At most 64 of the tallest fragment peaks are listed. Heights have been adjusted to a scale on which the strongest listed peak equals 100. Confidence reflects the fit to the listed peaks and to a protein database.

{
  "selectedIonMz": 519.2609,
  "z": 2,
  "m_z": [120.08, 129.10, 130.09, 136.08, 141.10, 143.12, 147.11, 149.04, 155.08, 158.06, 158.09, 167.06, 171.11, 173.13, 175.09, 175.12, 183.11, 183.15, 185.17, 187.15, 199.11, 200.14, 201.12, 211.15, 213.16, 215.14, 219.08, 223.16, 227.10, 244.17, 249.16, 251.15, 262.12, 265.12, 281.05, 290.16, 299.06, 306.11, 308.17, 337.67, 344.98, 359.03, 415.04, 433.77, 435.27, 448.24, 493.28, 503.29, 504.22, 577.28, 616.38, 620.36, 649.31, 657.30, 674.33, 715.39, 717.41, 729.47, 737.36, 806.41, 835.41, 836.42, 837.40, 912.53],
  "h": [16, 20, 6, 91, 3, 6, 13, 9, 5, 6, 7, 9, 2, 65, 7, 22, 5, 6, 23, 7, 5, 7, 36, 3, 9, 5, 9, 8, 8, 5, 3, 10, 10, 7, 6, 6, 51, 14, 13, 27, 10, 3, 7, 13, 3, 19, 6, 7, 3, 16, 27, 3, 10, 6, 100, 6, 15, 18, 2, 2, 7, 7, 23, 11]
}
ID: SLYPELC[Carbamidomethyl]R, 99%
Formula: C45H72N12O14S; Calculated mass: 1036.5012 Da; Precursor mass error: +5.9 ppm; Explained intensity: 48%; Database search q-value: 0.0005; Precursor neutral mass: 1036.507 Da; Order not fixed by the main ion series: S1-L2, L6-C7
Assignments:
136.08 → imm(Y)
158.09 → y1-17
173.13 → a2
175.12 → y1
183.11 → b2-18
199.11 → internal PE-28
201.12 → b2
227.10 → internal PE
337.67 → y5^2+
448.24 → y3
577.28 → y4
657.30 → y5-17
674.33 → y5
837.40 → y6

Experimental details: Taxon: Arabidopsis thaliana. The sample: strain: Col-0; genotype: wild type; material: seedlings (cotyledons); treatment: none (no lincomycin); time: 6 days after sowing; extract: soluble protein fraction. Peptides were produced with trypsin as the protease. Spectrometer: Q Exactive.